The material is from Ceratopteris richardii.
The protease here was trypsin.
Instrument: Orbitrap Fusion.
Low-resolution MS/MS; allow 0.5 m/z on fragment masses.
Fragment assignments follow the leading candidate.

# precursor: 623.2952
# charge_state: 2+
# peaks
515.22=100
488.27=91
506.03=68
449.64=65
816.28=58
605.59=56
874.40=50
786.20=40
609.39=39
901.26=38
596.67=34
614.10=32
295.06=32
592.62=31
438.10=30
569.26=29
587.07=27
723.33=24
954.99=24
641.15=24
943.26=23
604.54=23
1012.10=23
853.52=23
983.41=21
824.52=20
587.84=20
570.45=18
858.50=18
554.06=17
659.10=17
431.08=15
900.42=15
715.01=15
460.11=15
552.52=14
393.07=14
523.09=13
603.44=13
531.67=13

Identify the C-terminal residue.
Arginine, R.

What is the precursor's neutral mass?
(m/z − 1.00728) × 2 = 1244.576 Da.

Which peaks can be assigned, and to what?
431.08 is y4, 488.27 is y5 +G, 587.07 is y6 +V, 715.01 is y7 +Q, 786.20 is y8 +A, 901.26 is y9 +D, 515.22 is y10++ +Q, 460.11 is b4, 659.10 is b6 +AQ, 943.26 is b9 +VGQ, 641.15 is b6-H2O, 614.10 is prec-H2O++

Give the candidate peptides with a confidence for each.
SEQDAQVGQGAR
ID confidence: 99%